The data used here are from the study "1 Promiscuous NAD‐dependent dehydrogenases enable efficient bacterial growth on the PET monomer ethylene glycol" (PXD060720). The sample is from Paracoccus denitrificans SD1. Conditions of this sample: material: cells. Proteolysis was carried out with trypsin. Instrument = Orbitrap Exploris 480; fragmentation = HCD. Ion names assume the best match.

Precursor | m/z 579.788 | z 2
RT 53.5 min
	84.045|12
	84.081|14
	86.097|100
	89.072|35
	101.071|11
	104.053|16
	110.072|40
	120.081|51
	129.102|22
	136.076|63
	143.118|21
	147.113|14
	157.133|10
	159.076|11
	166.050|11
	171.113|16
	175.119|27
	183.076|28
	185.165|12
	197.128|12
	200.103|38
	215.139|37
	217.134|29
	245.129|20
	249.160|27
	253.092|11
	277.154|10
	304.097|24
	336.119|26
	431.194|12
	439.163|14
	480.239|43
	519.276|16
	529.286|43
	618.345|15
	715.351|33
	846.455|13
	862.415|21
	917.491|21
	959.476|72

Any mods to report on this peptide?
No, none to report.

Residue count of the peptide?
A total of 10 residues.

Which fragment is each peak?
175.119 (y1); 529.286 (y4); 715.351 (y6); 862.415 (y7); 959.476 (y8); 480.239 (y8(2+)); 200.103 (b2); 183.076 (b2-NH3); 431.194 (int(PFAD)); 84.045 (immonium Q-NH3); 101.071 (immonium Q); 120.081 (immonium F)

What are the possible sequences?
- AQPFADWPAR (firm, 99%)
Probable second peptide in the scan: EIADLVDGVTK/2 at m/z 580.31, with 147.113 (y1); 519.276 (y5); 618.345 (y6); 846.455 (y8); 917.491 (y9)